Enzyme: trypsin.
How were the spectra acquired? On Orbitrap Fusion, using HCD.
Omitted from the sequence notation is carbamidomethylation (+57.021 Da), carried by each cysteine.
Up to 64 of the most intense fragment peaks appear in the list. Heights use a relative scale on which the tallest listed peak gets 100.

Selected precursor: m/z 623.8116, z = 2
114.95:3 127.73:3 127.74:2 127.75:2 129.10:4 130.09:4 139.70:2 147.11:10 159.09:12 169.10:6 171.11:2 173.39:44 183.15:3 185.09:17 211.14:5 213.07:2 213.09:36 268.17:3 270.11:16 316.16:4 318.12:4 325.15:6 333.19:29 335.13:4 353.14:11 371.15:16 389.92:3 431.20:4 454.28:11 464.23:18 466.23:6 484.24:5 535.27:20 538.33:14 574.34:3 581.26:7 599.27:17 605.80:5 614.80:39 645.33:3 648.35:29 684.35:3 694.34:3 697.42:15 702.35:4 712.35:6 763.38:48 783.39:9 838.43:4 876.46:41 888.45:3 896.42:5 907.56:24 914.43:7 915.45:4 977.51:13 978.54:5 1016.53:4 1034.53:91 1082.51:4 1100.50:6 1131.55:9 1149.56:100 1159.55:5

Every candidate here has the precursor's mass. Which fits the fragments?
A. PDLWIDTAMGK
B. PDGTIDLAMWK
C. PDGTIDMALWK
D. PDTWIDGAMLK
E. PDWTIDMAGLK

The answer is B. b and y ion matches: 5 for A, 19 for B, 15 for C, 5 for D and 5 for E.

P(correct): 99%
Peaks accounted for:
147.11 y1
333.19 y2
464.23 y3
535.27 y4
648.35 y5
763.38 y6
876.46 y7
977.51 y8
1034.53 y9
1149.56 y10
213.09 b2
270.11 b3
371.15 b4
484.24 b5
599.27 b6
712.35 b7
783.39 b8
914.43 b9
1100.50 b10
129.10 y1-H2O
130.09 y1-NH3
316.16 y2-NH3
1016.53 y9-H2O
1131.55 y10-H2O
353.14 b4-H2O
466.23 b5-H2O
581.26 b6-H2O
694.34 b7-H2O
896.42 b9-H2O
185.09 a2
684.35 a7
614.80 parent-H2O^2
318.12 MW internal
431.20 DLAM internal
159.09 Imm-W